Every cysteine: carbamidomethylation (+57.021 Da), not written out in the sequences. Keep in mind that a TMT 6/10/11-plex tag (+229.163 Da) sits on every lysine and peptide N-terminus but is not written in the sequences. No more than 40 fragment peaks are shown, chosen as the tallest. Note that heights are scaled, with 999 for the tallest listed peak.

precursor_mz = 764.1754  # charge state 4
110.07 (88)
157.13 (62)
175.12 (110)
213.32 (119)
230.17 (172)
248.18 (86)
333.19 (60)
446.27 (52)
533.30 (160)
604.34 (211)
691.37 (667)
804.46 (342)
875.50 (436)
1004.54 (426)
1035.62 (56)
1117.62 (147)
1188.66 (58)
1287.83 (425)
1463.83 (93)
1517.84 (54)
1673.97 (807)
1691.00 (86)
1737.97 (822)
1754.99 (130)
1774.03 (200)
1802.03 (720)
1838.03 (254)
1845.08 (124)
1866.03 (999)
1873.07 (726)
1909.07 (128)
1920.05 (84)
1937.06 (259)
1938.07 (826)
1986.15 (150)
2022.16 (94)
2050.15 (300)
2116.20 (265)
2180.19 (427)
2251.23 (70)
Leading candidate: KVEKDTM(+15.99)SDQALEALSASLGTR
Posterior probability: 0.99
Elemental formula: C121[13C]12H228N31[15N]3O44S; Calculated mass: 3052.6683 Da; Error: +1.4 ppm; Share of listed intensity explained: 76%; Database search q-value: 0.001; Protein match: Calpastatin (CAST, P20810); Residues: 280-301; Taxon: Homo sapiens
Peak annotations:
110.07 (88) (n/a)
157.13 (62) (n/a)
175.12 (110) (y1)
213.32 (119) (n/a)
230.17 (172) (cleaved tag)
248.18 (86) (n/a)
333.19 (60) (y3)
446.27 (52) (y4)
533.30 (160) (y5)
604.34 (211) (y6)
691.37 (667) (y7)
804.46 (342) (y8)
875.50 (436) (y9)
1004.54 (426) (y10)
1035.62 (56) (n/a)
1117.62 (147) (y11)
1188.66 (58) (y12)
1287.83 (425) (b5)
1463.83 (93) (n/a)
1517.84 (54) (n/a)
1673.97 (807) (b9-CH4SO)
1691.00 (86) (n/a)
1737.97 (822) (b9)
1754.99 (130) (n/a)
1774.03 (200) (n/a)
1802.03 (720) (b10-CH4SO)
1838.03 (254) (a10)
1845.08 (124) (n/a)
1866.03 (999) (b10)
1873.07 (726) (b11-CH4SO)
1909.07 (128) (a11)
1920.05 (84) (b11-NH3)
1937.06 (259) (b11)
1938.07 (826) (n/a)
1986.15 (150) (b12-CH4SO)
2022.16 (94) (a12)
2050.15 (300) (b12)
2116.20 (265) (n/a)
2180.19 (427) (n/a)
2251.23 (70) (n/a)

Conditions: The sample was taken from Homo sapiens. Sample details: material: esophageal biopsy; multiplexed: Barrett's esophagus, paired adjacent normal and non-Barrett's control biopsies. The peptides come from proteins digested with trypsin. The spectra were recorded on Q Exactive HF-X. Processing: isotope clusters collapsed and converted to charge 1; other peaks left as measured.